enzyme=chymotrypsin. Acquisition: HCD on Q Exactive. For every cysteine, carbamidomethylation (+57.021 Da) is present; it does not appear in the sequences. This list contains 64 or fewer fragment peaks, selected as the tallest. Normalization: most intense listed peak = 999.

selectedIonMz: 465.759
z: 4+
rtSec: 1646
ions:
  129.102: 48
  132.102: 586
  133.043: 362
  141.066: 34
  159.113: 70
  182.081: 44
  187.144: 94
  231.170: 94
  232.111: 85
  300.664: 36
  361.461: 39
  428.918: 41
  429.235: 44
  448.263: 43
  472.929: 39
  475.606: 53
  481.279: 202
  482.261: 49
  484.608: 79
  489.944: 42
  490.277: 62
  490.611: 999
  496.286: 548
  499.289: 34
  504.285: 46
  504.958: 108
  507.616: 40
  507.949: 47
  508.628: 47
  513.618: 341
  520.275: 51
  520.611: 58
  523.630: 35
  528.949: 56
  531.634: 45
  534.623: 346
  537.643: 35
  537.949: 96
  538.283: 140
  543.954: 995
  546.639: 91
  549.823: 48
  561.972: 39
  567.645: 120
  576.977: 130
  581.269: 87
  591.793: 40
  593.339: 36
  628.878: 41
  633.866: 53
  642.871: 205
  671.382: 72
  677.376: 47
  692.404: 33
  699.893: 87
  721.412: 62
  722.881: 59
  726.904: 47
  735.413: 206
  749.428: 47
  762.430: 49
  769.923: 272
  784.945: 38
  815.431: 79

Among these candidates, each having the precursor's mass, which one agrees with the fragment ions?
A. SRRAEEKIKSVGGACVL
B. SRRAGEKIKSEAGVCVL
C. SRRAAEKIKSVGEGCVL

A, which is SRRAEEKIKSVGGACVL. In terms of matched b and y ions, the counts are 15 for A, 8 for B and 7 for C.

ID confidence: 0.99
Fragment ions:
y1+	132.102
y2+	231.170
b5++	300.664
b7++	429.235
b9++	549.823
b10++	593.339
b11++	642.871
b11+++	428.918
b12++	671.382
b13++	699.893
b14++	735.413
b14+++	490.611
b15++	815.431
b15+++	543.954
b16+++	576.977
b11-H2O++	633.866
b14-NH3++	726.904
C(cam) immonium	133.043